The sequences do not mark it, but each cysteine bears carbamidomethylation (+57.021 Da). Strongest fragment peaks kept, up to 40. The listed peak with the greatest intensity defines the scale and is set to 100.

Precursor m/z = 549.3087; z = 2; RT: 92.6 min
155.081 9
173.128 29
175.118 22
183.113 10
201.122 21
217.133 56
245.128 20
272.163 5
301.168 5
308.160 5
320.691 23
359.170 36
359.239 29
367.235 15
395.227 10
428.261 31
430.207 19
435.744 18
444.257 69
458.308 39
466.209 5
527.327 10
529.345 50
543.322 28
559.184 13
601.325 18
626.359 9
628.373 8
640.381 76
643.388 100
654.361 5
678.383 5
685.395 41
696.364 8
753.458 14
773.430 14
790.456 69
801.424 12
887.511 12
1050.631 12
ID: [Gln->pyro-Glu]-QVPFNAVALR [very high, 99%]
Molecular formula: C51H80N14O13
Explained intensity: 59%
Protein match: Polynucleotide 5'-hydroxyl-kinase NOL9 (NOL9, Q5SY16)
Position in protein: 549-558
Protein's organism: Homo sapiens
Precursor neutral mass: 1096.603 Da
Stretches of unproven order: Q1-V2, A8-L9
Labelled peaks: 175.118 is y1, 183.113 is a2, 217.133 is internal PF-CO, 245.128 is internal PF, 308.160 is b3, 359.170 is internal PFN, 359.239 is y3, 430.207 is internal PFNA, 435.744 is y8-NH3²⁺, 444.257 is y8²⁺, 458.308 is y4, 529.345 is y5, 626.359 is y6-NH3, 643.388 is y6, 773.430 is y7-NH3, 790.456 is y7, 887.511 is y8

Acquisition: The sample material stems from Homo sapiens. Fragmentation = HCD.